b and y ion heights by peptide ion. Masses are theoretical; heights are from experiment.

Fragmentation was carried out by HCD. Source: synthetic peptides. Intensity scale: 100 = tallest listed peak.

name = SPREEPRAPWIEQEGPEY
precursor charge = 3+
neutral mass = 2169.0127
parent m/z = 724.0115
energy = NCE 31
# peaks
• 182.081 → 28.0 [y_1]
• 185.092 → 2.0 [b_2]
• 408.177 → 23.0 [y_3]
• 426.720 → 2.0 [b_7 2+]
• 462.238 → 3.0 [b_8 2+]
• 465.198 → 12.0 [y_4]
• 470.236 → 1.0 [b_4]
• 510.765 → 1.0 [b_9 2+]
• 599.278 → 13.0 [b_5]
• 603.804 → 17.0 [b_10 2+]
• 660.346 → 28.0 [b_11 2+]
• 724.868 → 46.0 [b_12 2+]
• 788.897 → 33.0 [b_13 2+]
• 853.418 → 59.0 [b_14 2+]
• 881.929 → 100.0 [b_15 2+]
• 930.455 → 2.0 [b_16 2+]
• 994.977 → 50.0 [b_17 2+]

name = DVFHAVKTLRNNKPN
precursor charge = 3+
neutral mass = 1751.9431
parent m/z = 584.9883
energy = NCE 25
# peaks
• 133.061 → 50.0 [y_1]
• 230.114 → 100.0 [y_2]
• 584.335 → 100.0 [b_10 2+]
• 627.867 → 100.0 [y_11 2+]
• 696.397 → 100.0 [y_12 2+]
• 762.426 → 100.0 [b_13 2+]
• 769.931 → 100.0 [y_13 2+]

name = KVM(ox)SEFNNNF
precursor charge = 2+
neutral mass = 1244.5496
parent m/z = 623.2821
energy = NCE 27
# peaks
• 166.086 → 41.9 [y_1]
• 228.171 → 16.2 [b_2]
• 280.129 → 37.8 [y_2]
• 369.678 → 2.7 [b_6 2+]
• 375.206 → 87.8 [b_3]
• 394.172 → 8.1 [y_3]
• 426.700 → 10.8 [b_7 2+]
• 462.238 → 16.2 [b_4]
• 483.721 → 62.2 [b_8 2+]
• 508.215 → 5.4 [y_4]
• 540.743 → 45.9 [b_9 2+]
• 591.281 → 100.0 [b_5]
• 655.283 → 4.1 [y_5]
• 738.349 → 94.6 [b_6]
• 852.392 → 91.9 [b_7]
• 871.358 → 2.7 [y_7]
• 966.435 → 86.5 [b_8]
• 1080.478 → 29.7 [b_9]

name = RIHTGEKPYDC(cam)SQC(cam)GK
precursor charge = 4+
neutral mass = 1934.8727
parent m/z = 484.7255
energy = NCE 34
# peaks
• 147.113 → 71.0 [y_1]
• 204.134 → 85.0 [y_2]
• 254.653 → 19.0 [b_4 2+]
• 270.192 → 52.0 [b_2]
• 283.164 → 9.0 [b_5 2+]
• 290.131 → 10.0 [y_5 2+]
• 307.175 → 8.0 [b_8 3+]
• 347.685 → 9.0 [b_6 2+]
• 364.165 → 97.0 [y_3]
• 399.872 → 28.0 [b_10 3+]
• 407.251 → 86.0 [b_3]
• 411.733 → 13.0 [b_7 2+]
• 453.215 → 18.0 [b_11 3+]
• 460.259 → 8.0 [b_8 2+]
• 482.226 → 10.0 [b_12 3+]
• 492.223 → 26.0 [y_4]
• 524.912 → 9.0 [b_13 3+]
• 541.791 → 27.0 [b_9 2+]
• 565.320 → 9.0 [b_5]
• 579.255 → 100.0 [y_5]
• 599.304 → 25.0 [b_10 2+]
• 621.766 → 20.0 [y_10 2+]
• 679.320 → 21.0 [b_11 2+]
• 694.363 → 35.0 [b_6]
• 714.798 → 26.0 [y_12 2+]
• 722.836 → 12.0 [b_12 2+]
• 739.286 → 57.0 [y_6]
• 822.458 → 21.0 [b_7]
• 854.313 → 45.0 [y_7]
• 1017.376 → 11.0 [y_8]
• 1114.429 → 56.0 [y_9]

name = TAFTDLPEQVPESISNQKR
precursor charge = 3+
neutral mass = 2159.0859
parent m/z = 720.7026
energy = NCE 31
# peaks
• 173.092 → 23.0 [b_2]
• 175.119 → 5.0 [y_1]
• 303.214 → 1.0 [y_2]
• 320.160 → 9.0 [b_3]
• 416.735 → 2.0 [y_7 2+]
• 421.208 → 3.0 [b_4]
• 529.783 → 24.0 [y_9 2+]
• 536.235 → 5.0 [b_5]
• 545.315 → 2.0 [y_4]
• 579.317 → 3.0 [y_10 2+]
• 632.347 → 9.0 [y_5]
• 643.347 → 3.0 [y_11 2+]
• 649.319 → 4.0 [b_6]
• 707.868 → 3.0 [y_12 2+]
• 745.432 → 3.0 [y_6]
• 756.394 → 57.0 [y_13 2+]
• 812.936 → 13.0 [y_14 2+]
• 832.464 → 10.0 [y_7]
• 870.450 → 7.0 [y_15 2+]
• 920.974 → 9.0 [y_16 2+]
• 961.506 → 4.0 [y_8]
• 994.508 → 6.0 [y_17 2+]
• 1003.473 → 1.0 [b_9]
• 1058.559 → 100.0 [y_9]
• 1157.627 → 10.0 [y_10]
• 1285.686 → 3.0 [y_11]
• 1414.729 → 1.0 [y_12]
• 1511.781 → 5.0 [y_13]

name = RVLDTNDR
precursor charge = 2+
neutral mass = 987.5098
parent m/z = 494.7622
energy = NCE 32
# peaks
• 175.119 → 100.0 [y_1]
• 369.261 → 11.0 [b_3]
• 484.288 → 90.0 [b_4]
• 505.237 → 95.0 [y_4]
• 585.336 → 13.0 [b_5]
• 620.263 → 15.0 [y_5]
• 699.378 → 15.0 [b_6]
• 733.348 → 41.0 [y_6]
• 814.405 → 61.0 [b_7]
• 832.416 → 36.0 [y_7]

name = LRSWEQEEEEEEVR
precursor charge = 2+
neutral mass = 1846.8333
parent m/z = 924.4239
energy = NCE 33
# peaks
• 175.119 → 54.0 [y_1]
• 270.192 → 17.0 [b_2]
• 274.187 → 100.0 [y_2]
• 357.224 → 5.0 [b_3]
• 403.230 → 21.0 [y_3]
• 529.749 → 2.0 [b_8 2+]
• 532.273 → 25.0 [y_4]
• 543.304 → 5.0 [b_4]
• 594.270 → 3.0 [b_9 2+]
• 658.791 → 4.0 [b_10 2+]
• 661.315 → 19.0 [y_5]
• 672.346 → 26.0 [b_5]
• 723.313 → 3.0 [b_11 2+]
• 787.834 → 3.0 [b_12 2+]
• 790.358 → 18.0 [y_6]
• 800.405 → 6.0 [b_6]
• 867.882 → 5.0 [y_13 2+]
• 919.400 → 20.0 [y_7]
• 929.448 → 15.0 [b_7]
• 1048.443 → 12.0 [y_8]
• 1058.490 → 15.0 [b_8]
• 1176.501 → 20.0 [y_9]
• 1187.533 → 16.0 [b_9]
• 1305.544 → 12.0 [y_10]
• 1316.575 → 17.0 [b_10]
• 1445.618 → 14.0 [b_11]
• 1491.623 → 8.0 [y_11]
• 1574.661 → 37.0 [b_12]
• 1578.655 → 22.0 [y_12]
• 1673.729 → 8.0 [b_13]

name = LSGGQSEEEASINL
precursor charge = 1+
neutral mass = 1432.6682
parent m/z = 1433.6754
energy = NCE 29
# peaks
• 246.145 → 13.8 [y_2]
• 443.225 → 27.6 [b_5]
• 530.257 → 23.0 [b_6]
• 659.299 → 33.3 [b_7]
• 788.342 → 57.5 [b_8]
• 917.385 → 65.5 [b_9]
• 988.422 → 100.0 [b_10]
• 1075.454 → 52.9 [b_11]
• 1188.538 → 39.1 [b_12]
• 1302.581 → 25.3 [b_13]

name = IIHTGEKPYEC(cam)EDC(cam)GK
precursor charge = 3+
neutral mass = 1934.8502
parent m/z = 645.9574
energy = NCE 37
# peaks
• 147.113 → 15.0 [y_1]
• 204.134 → 25.0 [y_2]
• 227.175 → 6.0 [b_2]
• 364.165 → 65.0 [y_3]
• 364.234 → 31.0 [b_3]
• 384.636 → 3.0 [y_6 2+]
• 465.282 → 2.0 [b_4]
• 479.192 → 23.0 [y_4]
• 579.216 → 18.0 [y_9 2+]
• 608.234 → 15.0 [y_5]
• 643.263 → 14.0 [y_10 2+]
• 651.346 → 9.0 [b_6]
• 736.295 → 9.0 [y_12 2+]
• 768.265 → 43.0 [y_6]
• 779.441 → 6.0 [b_7]
• 786.819 → 32.0 [y_13 2+]
• 855.348 → 16.0 [y_14 2+]
• 897.308 → 42.0 [y_7]
• 1060.371 → 29.0 [y_8]
• 1157.424 → 100.0 [y_9]
• 1471.583 → 7.0 [y_12]

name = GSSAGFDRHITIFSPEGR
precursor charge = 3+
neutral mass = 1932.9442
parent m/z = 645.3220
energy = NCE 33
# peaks
• 145.061 → 9.0 [b_2]
• 175.119 → 14.0 [y_1]
• 229.622 → 8.0 [y_4 2+]
• 232.093 → 2.0 [b_3]
• 232.140 → 37.0 [y_2]
• 458.236 → 34.0 [y_4]
• 514.749 → 19.0 [b_10 2+]
• 545.268 → 49.0 [y_5]
• 565.273 → 28.0 [b_11 2+]
• 578.809 → 3.0 [y_10 2+]
• 621.815 → 9.0 [b_12 2+]
• 656.860 → 23.0 [y_11 2+]
• 692.336 → 100.0 [y_6]
• 695.349 → 3.0 [b_13 2+]
• 714.373 → 13.0 [y_12 2+]
• 778.348 → 13.0 [b_8]
• 787.907 → 17.0 [y_13 2+]
• 805.420 → 47.0 [y_7]
• 816.418 → 92.0 [y_14 2+]
• 851.937 → 46.0 [y_15 2+]
• 880.424 → 2.0 [b_17 2+]
• 895.453 → 39.0 [y_16 2+]
• 906.468 → 85.0 [y_8]
• 915.407 → 43.0 [b_9]
• 1019.552 → 10.0 [y_9]
• 1028.491 → 6.0 [b_10]
• 1156.611 → 7.0 [y_10]

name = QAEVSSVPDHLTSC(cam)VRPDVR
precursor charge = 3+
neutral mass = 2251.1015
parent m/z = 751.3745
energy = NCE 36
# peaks
• 175.119 → 19.0 [y_1]
• 200.103 → 13.0 [b_2]
• 274.187 → 100.0 [y_2]
• 329.146 → 18.0 [b_3]
• 428.214 → 3.0 [b_4]
• 486.267 → 4.0 [y_4]
• 670.349 → 37.0 [y_11 2+]
• 776.388 → 34.0 [y_13 2+]
• 825.923 → 4.0 [y_14 2+]
• 869.439 → 6.0 [y_15 2+]
• 912.955 → 17.0 [y_16 2+]
• 962.489 → 4.0 [y_17 2+]
• 1027.010 → 3.0 [y_18 2+]
• 1089.547 → 4.0 [y_9]

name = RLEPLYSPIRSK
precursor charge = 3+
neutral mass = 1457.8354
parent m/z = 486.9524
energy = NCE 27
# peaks
• 248.648 → 2.0 [b_4 2+]
• 270.192 → 2.0 [b_2]
• 300.695 → 39.0 [y_5 2+]
• 305.190 → 2.0 [b_5 2+]
• 344.211 → 29.0 [y_6 2+]
• 386.721 → 4.0 [b_6 2+]
• 390.246 → 3.0 [y_3]
• 399.235 → 34.0 [b_3]
• 425.743 → 10.0 [y_7 2+]
• 430.237 → 5.0 [b_7 2+]
• 496.288 → 28.0 [b_4]
• 503.330 → 8.0 [y_4]
• 530.811 → 2.0 [y_9 2+]
• 600.383 → 83.0 [y_5]
• 609.372 → 100.0 [b_5]
• 687.415 → 49.0 [y_6]
• 772.435 → 29.0 [b_6]
• 850.478 → 21.0 [y_7]
• 859.467 → 7.0 [b_7]

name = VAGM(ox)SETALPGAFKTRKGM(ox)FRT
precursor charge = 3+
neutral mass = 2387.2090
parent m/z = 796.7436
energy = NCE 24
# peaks
• 171.113 → 12.5 [b_2]
• 228.134 → 16.7 [b_3]
• 375.170 → 20.8 [b_4]
• 591.244 → 8.3 [b_6]
• 756.909 → 100.0 [y_13 2+]
• 813.451 → 37.5 [y_14 2+]
• 848.969 → 45.8 [y_15 2+]
• 876.413 → 4.2 [b_9]
• 899.493 → 66.7 [y_16 2+]
• 964.015 → 29.2 [y_17 2+]
• 1007.531 → 66.7 [y_18 2+]
• 1109.559 → 20.8 [y_20 2+]
• 1145.078 → 4.2 [y_21 2+]

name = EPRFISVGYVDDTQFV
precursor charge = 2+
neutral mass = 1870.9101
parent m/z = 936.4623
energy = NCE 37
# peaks
• 118.086 → 26.0 [y_1]
• 265.155 → 65.0 [y_2]
• 383.204 → 20.0 [b_3]
• 393.213 → 6.0 [y_3]
• 525.274 → 7.0 [b_9 2+]
• 530.272 → 17.0 [b_4]
• 643.356 → 28.0 [b_5]
• 730.388 → 28.0 [b_6]
• 829.457 → 35.0 [b_7]
• 886.478 → 89.0 [b_8]
• 1049.542 → 100.0 [b_9]
• 1148.610 → 33.0 [b_10]
• 1263.637 → 45.0 [b_11]
• 1378.664 → 64.0 [b_12]
• 1607.770 → 9.0 [b_14]